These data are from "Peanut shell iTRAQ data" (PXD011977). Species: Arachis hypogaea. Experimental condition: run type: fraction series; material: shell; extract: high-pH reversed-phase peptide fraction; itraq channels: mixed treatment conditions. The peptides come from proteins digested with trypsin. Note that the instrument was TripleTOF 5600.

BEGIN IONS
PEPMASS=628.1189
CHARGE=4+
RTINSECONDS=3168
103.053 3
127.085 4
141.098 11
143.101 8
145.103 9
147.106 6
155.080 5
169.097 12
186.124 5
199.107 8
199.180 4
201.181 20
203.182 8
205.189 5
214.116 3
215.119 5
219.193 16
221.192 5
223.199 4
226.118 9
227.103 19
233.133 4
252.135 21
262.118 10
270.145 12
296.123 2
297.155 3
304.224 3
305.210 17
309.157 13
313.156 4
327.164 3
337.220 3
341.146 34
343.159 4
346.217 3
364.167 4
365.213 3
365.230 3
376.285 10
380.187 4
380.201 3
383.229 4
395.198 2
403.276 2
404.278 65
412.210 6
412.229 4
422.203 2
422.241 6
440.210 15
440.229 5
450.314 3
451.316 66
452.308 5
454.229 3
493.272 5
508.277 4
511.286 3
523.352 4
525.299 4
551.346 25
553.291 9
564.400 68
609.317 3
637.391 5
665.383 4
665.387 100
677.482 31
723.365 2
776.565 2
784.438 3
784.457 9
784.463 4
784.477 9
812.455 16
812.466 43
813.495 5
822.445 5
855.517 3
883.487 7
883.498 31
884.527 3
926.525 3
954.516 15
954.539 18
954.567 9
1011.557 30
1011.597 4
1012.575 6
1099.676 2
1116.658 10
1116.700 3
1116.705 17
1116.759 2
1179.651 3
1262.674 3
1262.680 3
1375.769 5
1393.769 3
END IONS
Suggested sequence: (itraq8)-VFNFAAGPATLPENVLLK(itraq8) (confidence 99%)
Modifications: an iTRAQ 8-plex tag on the N-terminus and an iTRAQ 8-plex tag on K18
Molecular formula: C104[13C]14H189N27[15N]2O30
Mass error: -4.0 ppm
Bond coverage: 13 of 17
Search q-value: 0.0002
Observed mass: 2508.446 Da
Assigned peaks: y1 451.316 | y2 564.400 | y3 677.482 | y4 776.565 | y7 1116.700 | b1 404.278 | b2 551.346 | b3 665.387 | b4 812.466 | b5 883.498 | b6 954.539 | b7 1011.557 | b9 1179.651 | b11 1393.769 | y7-NH3 1099.676 | b10-H2O 1262.680 | b11-H2O 1375.769 | a1 376.285 | a2 523.352 | a3 637.391 | a4 784.463 | internal-GP-CO 127.085 | internal-GP 155.080 | internal-PA 169.097 | internal-NV-CO 186.124 | internal-PE-CO 199.107 | internal-NV 214.116 | internal-AGP 226.118 | internal-PE 227.103 | internal-PAT-H2O 252.135 | internal-FN 262.118 | internal-PAT 270.145 | internal-AAGP 297.155 | internal-GPAT 327.164 | internal-PEN 341.146 | internal-ENV 343.159 | internal-PATL 383.229 | internal-PENV 440.210 | internal-LPEN 454.229 | whole tag 305.210